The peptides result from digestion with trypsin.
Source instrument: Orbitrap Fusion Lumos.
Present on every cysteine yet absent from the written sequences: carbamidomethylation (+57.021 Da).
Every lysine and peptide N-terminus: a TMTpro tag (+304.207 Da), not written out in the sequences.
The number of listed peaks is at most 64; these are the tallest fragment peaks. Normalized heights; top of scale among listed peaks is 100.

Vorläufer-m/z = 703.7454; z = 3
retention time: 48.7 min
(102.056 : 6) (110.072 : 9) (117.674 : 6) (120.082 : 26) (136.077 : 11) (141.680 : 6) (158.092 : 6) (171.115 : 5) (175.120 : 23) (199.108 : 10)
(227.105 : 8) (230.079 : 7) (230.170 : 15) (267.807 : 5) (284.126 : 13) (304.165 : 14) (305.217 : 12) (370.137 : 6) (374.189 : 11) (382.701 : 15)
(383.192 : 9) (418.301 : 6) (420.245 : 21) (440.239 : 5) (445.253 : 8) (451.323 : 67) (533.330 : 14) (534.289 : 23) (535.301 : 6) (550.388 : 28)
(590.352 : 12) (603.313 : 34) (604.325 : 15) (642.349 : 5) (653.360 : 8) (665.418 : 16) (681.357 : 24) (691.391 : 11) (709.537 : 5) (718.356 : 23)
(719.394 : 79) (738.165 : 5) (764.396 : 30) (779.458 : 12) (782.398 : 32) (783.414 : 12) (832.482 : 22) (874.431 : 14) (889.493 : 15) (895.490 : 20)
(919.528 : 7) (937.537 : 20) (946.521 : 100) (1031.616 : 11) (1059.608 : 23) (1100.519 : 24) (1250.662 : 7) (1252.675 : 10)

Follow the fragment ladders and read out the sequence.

The precursor at m/z 703.7454, charge 3+, has a neutral mass of 2108.214 Da.

The y ladder begins at 19.018 (water plus a proton) and is read from the C-terminus:
y1 451.323: +432.305 = K(+304.21)
y2 550.388: +99.065 = V
y3 665.418: +115.030 = D
y4 779.458: +114.040 = N
y6 937.537: +158.079 = a gap, perhaps A + S, or G + T
Beyond the last y ion, up to the whole peptide (MH+): 1171.68 = a gap, left open

b-ion series, N-terminus onward, starting at 1.007 (a proton):
b1 420.245: +419.238 = D with the terminal +304.21
b2 533.330: +113.085 = L/I
b3 590.352: +57.022 = G
b4 719.394: +129.042 = E
b5 832.482: +113.088 = L/I
b6 889.493: +57.011 = G
b7 946.521: +57.028 = G
b8 1059.608: +113.087 = L/I

From b 1059.608, y 937.537 and the neutral mass: 113.08 = L/I

So far the sequence reads DLGELGGLL[gap 158.079]NDVK, with masses in place of the unread parts. Any L could be I.

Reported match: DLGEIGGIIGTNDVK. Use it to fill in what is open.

158.079: GT, 158.069 by calculation
Its calculated mass is 2108.197 Da, and the precursor gives 2108.214.

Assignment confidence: almost certain, 99%
Fragment assignments:
- 451.323: y1
- 550.388: y2
- 665.418: y3
- 779.458: y4
- 937.537: y6
- 420.245: b1
- 533.330: b2
- 590.352: b3
- 719.394: b4
- 832.482: b5
- 889.493: b6
- 946.521: b7
- 1059.608: b8
- 919.528: y6-18
- 1031.616: a8
- 171.115: internal LG
- 230.079: internal ND
- 102.056: immonium E
- 305.217: whole tag